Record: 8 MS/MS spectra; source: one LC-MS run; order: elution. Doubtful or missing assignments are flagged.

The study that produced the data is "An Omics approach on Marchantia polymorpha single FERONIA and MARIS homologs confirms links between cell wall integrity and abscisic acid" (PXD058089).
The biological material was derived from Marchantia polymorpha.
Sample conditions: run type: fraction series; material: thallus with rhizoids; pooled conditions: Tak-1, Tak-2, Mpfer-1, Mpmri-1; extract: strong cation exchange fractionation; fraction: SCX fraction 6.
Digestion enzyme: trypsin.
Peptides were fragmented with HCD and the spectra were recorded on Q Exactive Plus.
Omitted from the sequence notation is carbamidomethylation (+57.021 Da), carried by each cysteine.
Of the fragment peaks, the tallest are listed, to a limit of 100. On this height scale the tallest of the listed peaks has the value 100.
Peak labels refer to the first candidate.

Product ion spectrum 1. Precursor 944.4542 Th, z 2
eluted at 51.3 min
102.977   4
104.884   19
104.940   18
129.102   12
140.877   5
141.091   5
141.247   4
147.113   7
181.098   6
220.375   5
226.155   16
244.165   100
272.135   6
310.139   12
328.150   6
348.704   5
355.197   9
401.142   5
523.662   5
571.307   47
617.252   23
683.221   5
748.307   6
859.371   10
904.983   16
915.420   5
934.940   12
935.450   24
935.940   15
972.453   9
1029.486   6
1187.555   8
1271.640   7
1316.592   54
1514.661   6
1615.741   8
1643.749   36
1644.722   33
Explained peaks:
* 147.11 = y1 +K
* 244.17 = y2 +P
* 571.31 = y5 +PTE
* 272.14 = b2 +RD
* 617.25 = b5 +TED
* 859.37 = b7 +IE
* 972.45 = b8 +L
* 1029.49 = b9 +G
* 1187.56 = b11 +SA
* 1316.59 = b12 +E
* 1643.75 = b15 +PTE
* 129.10 = y1-H2O
* 226.16 = y2-H2O
* 355.20 = y3-H2O
* 1615.74 = a15
* 934.94 = prec-H2O++
* 935.45 = prec-NH3++
* 310.14 = int(EPT-H2O)
* 328.15 = int(EPT)
Candidate sequences:
* RDTEDIELGSAEPTEPK picked at isotope +1	high, 99%
Mods: none
Formula: C78H127N21O33
Cleavages seen: 9 of 16
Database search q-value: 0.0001

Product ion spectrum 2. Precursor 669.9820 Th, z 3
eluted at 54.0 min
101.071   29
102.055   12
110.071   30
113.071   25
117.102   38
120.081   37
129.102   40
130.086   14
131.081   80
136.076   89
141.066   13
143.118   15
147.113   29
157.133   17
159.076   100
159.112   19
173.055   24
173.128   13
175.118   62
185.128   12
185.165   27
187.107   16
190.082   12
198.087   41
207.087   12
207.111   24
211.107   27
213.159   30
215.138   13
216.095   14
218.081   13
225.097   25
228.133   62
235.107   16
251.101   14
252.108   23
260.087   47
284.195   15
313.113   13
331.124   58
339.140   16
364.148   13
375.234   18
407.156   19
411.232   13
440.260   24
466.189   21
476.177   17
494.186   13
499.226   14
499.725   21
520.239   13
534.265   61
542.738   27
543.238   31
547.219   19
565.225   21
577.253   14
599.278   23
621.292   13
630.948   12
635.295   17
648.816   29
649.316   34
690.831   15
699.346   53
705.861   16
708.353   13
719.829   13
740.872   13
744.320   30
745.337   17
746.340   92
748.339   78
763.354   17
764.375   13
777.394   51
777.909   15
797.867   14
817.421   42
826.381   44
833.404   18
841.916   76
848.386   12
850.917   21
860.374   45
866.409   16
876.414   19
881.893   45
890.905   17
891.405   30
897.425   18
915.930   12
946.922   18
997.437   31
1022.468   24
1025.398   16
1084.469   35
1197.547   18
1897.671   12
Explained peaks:
* 175.12 = y1 +R
* 375.23 = y3 +VT
* 621.29 = y5 +MD
* 817.42 = y7 +PV
* 1197.55 = y10 +RGS(ph)
* 599.28 = y10++
* 719.83 = y13++ +GPS
* 748.34 = y14++ +G
* 797.87 = y15++ +V
* 826.38 = y16++ +G
* 890.91 = y17++ +E
* 228.13 = b2 +VQ
* 699.35 = y14-H3PO4++
* 777.39 = y16-H3PO4++
* 841.92 = y17-H3PO4++
* 881.89 = y17-H2O++
* 211.11 = b2-NH3
* 101.07 = imm. Q
* 102.06 = imm. E
* 891.41 = y17++ 13C
Candidate sequences:
* VQEGVGGPSRGS(ph)PVMDVTR	fairly high, 90%
* VQEGVGGPS(ph)RGSPVMDVTR	very low, 5%
The peaks do not settle the modification site.
Mods: phosphorylation on S12
Formula: C79H135N26O31PS
Precursor mass error: -0.2 ppm
Cleavages seen: 10 of 18
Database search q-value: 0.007

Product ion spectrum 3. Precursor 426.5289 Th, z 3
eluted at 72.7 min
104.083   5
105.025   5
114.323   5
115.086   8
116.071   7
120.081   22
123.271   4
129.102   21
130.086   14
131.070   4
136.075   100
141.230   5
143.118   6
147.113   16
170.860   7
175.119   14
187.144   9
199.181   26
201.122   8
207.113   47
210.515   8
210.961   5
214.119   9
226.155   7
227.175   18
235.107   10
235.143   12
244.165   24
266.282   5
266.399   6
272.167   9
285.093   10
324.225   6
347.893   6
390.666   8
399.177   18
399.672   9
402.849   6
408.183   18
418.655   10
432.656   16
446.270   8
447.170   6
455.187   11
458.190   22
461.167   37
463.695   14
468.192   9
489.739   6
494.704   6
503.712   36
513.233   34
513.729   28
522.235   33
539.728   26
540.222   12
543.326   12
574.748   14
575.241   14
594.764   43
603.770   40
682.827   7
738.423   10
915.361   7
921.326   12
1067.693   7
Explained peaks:
* 147.11 = y1 +K
* 244.17 = y2 +P
* 408.18 = y7++
* 522.24 = y9++ +VE
* 603.77 = y10++ +Y
* 402.85 = y10+++
* 235.11 = b2 +AY
* 921.33 = b8
* 129.10 = y1-H2O
* 130.09 = y1-NH3
* 226.16 = y2-H2O
* 399.18 = y7-H2O++
* 399.67 = y7-NH3++
* 463.70 = y8-H2O++
* 513.23 = y9-H2O++
* 513.73 = y9-NH3++
* 594.76 = y10-H2O++
* 207.11 = a2
* 120.08 = imm. F
* 136.08 = imm. Y
Candidate sequences:
* AYVESFEGLPK, carrying a calcium ion in place of two protons (+37.947 Da) at an undetermined site	fairly high, 90%

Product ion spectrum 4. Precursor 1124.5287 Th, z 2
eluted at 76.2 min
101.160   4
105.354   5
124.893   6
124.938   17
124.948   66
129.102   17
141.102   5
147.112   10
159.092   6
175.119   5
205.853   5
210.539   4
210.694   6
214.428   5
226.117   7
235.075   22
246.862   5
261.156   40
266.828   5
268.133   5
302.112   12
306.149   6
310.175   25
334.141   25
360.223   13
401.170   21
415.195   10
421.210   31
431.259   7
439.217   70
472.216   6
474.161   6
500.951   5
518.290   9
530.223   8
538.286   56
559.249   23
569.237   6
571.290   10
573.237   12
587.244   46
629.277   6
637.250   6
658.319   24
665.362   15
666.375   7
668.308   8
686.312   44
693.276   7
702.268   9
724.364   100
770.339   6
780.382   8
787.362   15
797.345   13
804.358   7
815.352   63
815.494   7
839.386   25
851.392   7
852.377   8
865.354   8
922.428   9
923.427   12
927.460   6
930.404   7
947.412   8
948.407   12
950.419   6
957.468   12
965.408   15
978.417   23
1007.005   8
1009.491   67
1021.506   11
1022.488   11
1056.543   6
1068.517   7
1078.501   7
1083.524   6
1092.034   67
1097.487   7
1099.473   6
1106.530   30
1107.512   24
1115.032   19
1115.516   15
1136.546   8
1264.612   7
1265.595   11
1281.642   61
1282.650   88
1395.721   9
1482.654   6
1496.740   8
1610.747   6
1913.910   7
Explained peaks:
* 147.11 = y1 +K
* 261.16 = y2 +N
* 360.22 = y3 +V
* 431.26 = y4 +A
* 518.29 = y5 +S
* 665.36 = y6 +F
* 780.38 = y7 +D
* 927.46 = y8 +F
* 1281.64 = y11 +PEK
* 1913.91 = y17
* 957.47 = y17++
* 1007.01 = y18++ +V
* 235.08 = b2 +M(ox)S
* 334.14 = b3 +V
* 637.25 = b6 +STD
* 129.10 = y1-H2O
* 1264.61 = y11-NH3
* 948.41 = b9-H2O
* 306.15 = a3
* 1092.03 = prec-CH4SO++
* 1115.03 = prec-H2O++
* 1115.52 = prec-NH3++
* 1282.65 = y11 13C
Candidate sequences:
* M(ox)SVSTDN(deam)TIPEKFDFSAVNK picked at isotope +1	fairly high, 90%
Mods: oxidation on M1 and deamidation on N7
Formula: C97H151N23O36S
Cleavages seen: 12 of 19

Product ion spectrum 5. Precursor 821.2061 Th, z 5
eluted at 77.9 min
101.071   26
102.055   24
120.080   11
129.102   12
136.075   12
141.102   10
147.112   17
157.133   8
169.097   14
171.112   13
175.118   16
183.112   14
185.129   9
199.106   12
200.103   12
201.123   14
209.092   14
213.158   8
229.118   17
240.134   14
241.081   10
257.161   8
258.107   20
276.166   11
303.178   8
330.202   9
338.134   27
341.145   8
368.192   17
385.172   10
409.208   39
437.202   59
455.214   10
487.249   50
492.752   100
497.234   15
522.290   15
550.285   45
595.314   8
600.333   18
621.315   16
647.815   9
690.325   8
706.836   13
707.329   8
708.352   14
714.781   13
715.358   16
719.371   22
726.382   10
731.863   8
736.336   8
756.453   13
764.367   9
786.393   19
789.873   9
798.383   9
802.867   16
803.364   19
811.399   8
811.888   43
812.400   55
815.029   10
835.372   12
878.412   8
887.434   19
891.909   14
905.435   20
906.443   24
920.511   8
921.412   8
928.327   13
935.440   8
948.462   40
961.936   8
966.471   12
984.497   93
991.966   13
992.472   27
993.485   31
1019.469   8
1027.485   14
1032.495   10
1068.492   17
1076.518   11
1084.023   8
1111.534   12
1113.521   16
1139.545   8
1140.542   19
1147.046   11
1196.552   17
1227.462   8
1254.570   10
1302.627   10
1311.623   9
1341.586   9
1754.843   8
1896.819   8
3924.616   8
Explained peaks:
* 147.11 = y1 +K
* 487.25 = y4 +PQD
* 600.33 = y5 +L
* 715.36 = y6 +D
* 786.39 = y7 +A
* 887.43 = y8 +T
* 984.50 = y9 +P
* 492.75 = y9++
* 1113.52 = y10 +E
* 1027.49 = y28+++
* 455.21 = b4
* 1140.54 = b21++
* 129.10 = y1-H2O
* 966.47 = y9-H2O
* 647.82 = y12-H2O++
* 731.86 = y14-H2O++
* 209.09 = b2-H2O
* 338.13 = b3-H2O
* 437.20 = b4-H2O
* 550.29 = b5-H2O
* 708.35 = b7-H2O
* 1302.63 = b24-NH3++
* 102.06 = a1
* 199.11 = a2
* 240.13 = int(PAA)
* 341.15 = int(PQD)
* 368.19 = int(PAAQ)
* 385.17 = int(PTAD)
* 497.23 = int(PAAQE)
* 101.07 = imm. Q
Candidate sequences:
* EPEVIASPPTPAEHHDEKDTVDILPAAQEPTADLPQDK picked at isotope +1	fairly high, 90%
Mods: none
Formula: C178H278N46O65
Cleavages seen: 11 of 37
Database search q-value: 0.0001

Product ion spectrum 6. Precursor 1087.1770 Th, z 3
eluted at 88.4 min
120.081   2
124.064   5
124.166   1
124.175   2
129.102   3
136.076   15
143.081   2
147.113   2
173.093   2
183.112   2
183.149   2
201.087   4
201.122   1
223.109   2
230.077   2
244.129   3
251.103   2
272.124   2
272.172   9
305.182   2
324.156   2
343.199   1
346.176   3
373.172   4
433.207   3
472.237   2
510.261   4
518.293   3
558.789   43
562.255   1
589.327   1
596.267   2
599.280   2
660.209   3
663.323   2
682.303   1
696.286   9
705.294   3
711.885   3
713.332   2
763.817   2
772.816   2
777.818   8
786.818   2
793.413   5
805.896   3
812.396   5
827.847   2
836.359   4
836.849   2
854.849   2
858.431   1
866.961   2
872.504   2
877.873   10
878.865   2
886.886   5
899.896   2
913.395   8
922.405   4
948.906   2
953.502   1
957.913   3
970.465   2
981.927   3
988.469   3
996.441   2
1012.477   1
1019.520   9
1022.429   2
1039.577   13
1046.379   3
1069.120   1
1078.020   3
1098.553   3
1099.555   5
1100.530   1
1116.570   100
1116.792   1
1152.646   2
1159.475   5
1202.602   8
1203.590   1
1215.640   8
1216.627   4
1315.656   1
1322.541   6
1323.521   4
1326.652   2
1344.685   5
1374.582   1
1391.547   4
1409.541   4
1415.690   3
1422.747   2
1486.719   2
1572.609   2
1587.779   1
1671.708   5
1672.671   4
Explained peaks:
* 147.11 = y1 +K
* 305.18 = y3 +GT
* 518.29 = y5 +NV
* 589.33 = y6 +A
* 793.41 = y8 +GF
* 1019.52 = y10 +PE
* 510.26 = y10++
* 1116.57 = y11 +P
* 558.79 = y11++
* 1215.64 = y12 +V
* 1344.69 = y13 +E
* 1415.69 = y14 +A
* 1587.78 = y16 +TA
* 230.08 = b2 +ND
* 660.21 = b6
* 1046.38 = b9 +KEE
* 1159.48 = b10 +L
* 1322.54 = b11 +Y
* 705.29 = b12++ +S
* 1572.61 = b13 +Y
* 786.82 = b13++
* 1671.71 = b14 +V
* 836.36 = b14++
* 886.89 = b15++ +T
* 922.41 = b16++ +A
* 957.91 = b17++ +A
* 1022.43 = b18++ +E
* 129.10 = y1-H2O
* 1098.55 = y11-H2O
* 1099.56 = y11-NH3
* 1326.65 = y13-H2O
* 1391.55 = b12-H2O
* 696.29 = b12-H2O++
* 777.82 = b13-H2O++
* 827.85 = b14-NH3++
* 877.87 = b15-H2O++
* 913.40 = b16-H2O++
* 948.91 = b17-H2O++
* 143.08 = int(AA)
* 173.09 = int(TA)
* 183.11 = int(VT-H2O)
* 201.09 = int(AE)
* 201.12 = int(VT)
* 223.11 = int(YS-CO)
* 244.13 = int(TAA)
* 251.10 = int(YS)
* 272.12 = int(AAE)
* 324.16 = int(PPE)
* 343.20 = int(VTAA)
* 373.17 = int(TAAE)
* 599.28 = int(PPEGFA)
* 120.08 = imm. F
* 136.08 = imm. Y
Candidate sequences:
* NDDEDAKEELYSYVTAAEVPPEGFANVGTK picked at isotope +1	fairly high, 90%
Mods: none
Formula: C142H212N34O54
Cleavages seen: 19 of 29
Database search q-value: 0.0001

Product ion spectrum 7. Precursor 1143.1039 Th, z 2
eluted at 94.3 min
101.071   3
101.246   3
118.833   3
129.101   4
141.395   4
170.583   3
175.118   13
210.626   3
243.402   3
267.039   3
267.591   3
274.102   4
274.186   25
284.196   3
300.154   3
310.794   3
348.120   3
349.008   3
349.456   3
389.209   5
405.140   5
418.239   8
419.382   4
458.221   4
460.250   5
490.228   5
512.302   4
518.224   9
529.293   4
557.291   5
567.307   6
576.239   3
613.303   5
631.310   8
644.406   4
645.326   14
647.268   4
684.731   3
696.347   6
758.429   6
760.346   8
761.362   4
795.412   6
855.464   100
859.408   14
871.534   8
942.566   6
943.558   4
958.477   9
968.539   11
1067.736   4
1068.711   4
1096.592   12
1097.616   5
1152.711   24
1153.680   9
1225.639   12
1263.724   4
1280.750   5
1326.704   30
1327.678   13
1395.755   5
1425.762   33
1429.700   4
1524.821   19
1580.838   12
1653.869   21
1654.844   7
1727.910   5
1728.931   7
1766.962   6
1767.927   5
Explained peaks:
* 175.12 = y1 +R
* 274.19 = y2 +V
* 389.21 = y3 +D
* 460.25 = y4 +A
* 645.33 = y6 +GQ
* 758.43 = y7 +I
* 855.46 = y8 +P
* 968.54 = y9 +I
* 1096.59 = y10 +Q
* 1225.64 = y11 +E
* 1326.70 = y12 +T
* 1425.76 = y13 +V
* 1524.82 = y14 +V
* 1653.87 = y15 +E
* 1766.96 = y16 +L
* 348.12 = b3 +AM(ox)E
* 405.14 = b4 +G
* 518.22 = b5 +L
* 631.31 = b6 +L
* 760.35 = b7 +E
* 859.41 = b8 +V
* 958.48 = b9 +V
* 1429.70 = b13
* 567.31 = b6-CH4SO
* 613.30 = b6-H2O
* 696.35 = b7-CH4SO
* 490.23 = a5
* 284.20 = int(GLL)
* 300.15 = int(EGL)
* 458.22 = int(VTEQ)
* 101.07 = imm. Q
Candidate sequences:
* AM(ox)EGLLEVVTEQIPIGQADVR picked at isotope +1	high, 99%
Mods: oxidation on M2
Formula: C98H166N26O34S
Cleavages seen: 17 of 20
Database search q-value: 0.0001

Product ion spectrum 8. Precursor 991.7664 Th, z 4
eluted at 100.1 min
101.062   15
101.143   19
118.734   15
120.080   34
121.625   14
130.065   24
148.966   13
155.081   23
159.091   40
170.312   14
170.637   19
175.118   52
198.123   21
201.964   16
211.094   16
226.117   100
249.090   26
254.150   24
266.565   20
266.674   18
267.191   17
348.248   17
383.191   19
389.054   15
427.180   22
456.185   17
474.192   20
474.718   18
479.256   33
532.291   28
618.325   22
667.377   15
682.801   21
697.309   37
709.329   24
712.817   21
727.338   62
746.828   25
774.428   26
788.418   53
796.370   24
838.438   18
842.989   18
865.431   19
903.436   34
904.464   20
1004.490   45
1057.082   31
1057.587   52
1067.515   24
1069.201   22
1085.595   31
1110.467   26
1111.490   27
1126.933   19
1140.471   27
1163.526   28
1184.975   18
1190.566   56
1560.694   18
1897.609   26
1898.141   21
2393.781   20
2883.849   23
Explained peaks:
* 175.12 = y1 +R
* 838.44 = y8
* 774.43 = y16++
* 1057.08 = y22++
* 1085.60 = y23++ +G
* 1110.47 = b10
* 746.83 = b14++
* 796.37 = b15++ +V
* 120.08 = imm. F
* 1057.59 = y22++ 13C
Candidate sequences:
* TPGHPENFETPGVEVTTGPLGQGIANAVGLALAEAHLAAR picked at isotope +1	low, 60%
* other	low, 40%